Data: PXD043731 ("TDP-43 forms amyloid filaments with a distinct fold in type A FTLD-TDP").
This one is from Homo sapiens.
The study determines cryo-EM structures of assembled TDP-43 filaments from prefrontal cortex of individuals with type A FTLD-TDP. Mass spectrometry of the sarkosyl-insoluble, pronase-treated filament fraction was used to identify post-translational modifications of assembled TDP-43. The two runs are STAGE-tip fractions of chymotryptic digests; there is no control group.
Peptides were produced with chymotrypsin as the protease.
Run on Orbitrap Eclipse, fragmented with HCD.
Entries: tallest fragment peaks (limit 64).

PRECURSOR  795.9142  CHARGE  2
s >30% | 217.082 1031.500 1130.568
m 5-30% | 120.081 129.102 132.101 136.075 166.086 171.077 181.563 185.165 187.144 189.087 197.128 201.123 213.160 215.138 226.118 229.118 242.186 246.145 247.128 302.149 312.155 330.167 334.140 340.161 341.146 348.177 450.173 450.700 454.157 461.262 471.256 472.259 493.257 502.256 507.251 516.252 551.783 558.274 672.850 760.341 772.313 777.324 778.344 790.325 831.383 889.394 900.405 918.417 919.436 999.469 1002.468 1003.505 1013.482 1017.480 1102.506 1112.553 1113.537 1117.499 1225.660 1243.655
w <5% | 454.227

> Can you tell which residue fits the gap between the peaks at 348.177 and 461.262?
The gap is 113.085, which matches leucine or isoleucine (L/I), residue mass 113.084.

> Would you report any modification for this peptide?
No modification to report.

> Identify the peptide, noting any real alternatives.
LKGGSDSDASLVITDL [confident, 98%]

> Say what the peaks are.
1130.57 = b12; 1031.50 = b11; 217.08 = int TD; 1243.66 = b13; 918.42 = b10; 247.13 = y2; 348.18 = y3; 215.14 = int IT; 1112.55 = b12-H2O; 900.41 = b10-H2O; 1013.48 = b11-H2O; 330.17 = y3-H2O; 189.09 = int TD-CO; 516.25 = b11 2+; 187.14 = int IT-CO; 760.34 = b8; 201.12 = int SL; 185.17 = int LV-CO; 831.38 = b9; 229.12 = y2-H2O; 242.19 = b2; 1113.54 = b12-NH3; 672.85 = b14 2+; 461.26 = y4; 132.10 = y1; 450.70 = b10-H2O 2+; 213.16 = int LV; 1003.51 = a11; 197.13 = int IT-H2O; 507.25 = b11-H2O 2+

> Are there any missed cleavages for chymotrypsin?
Yes, 2: after L1 and L11.

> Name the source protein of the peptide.
Hyaluronan and proteoglycan link protein 1 (HAPLN1, P10915), residues 114 to 129.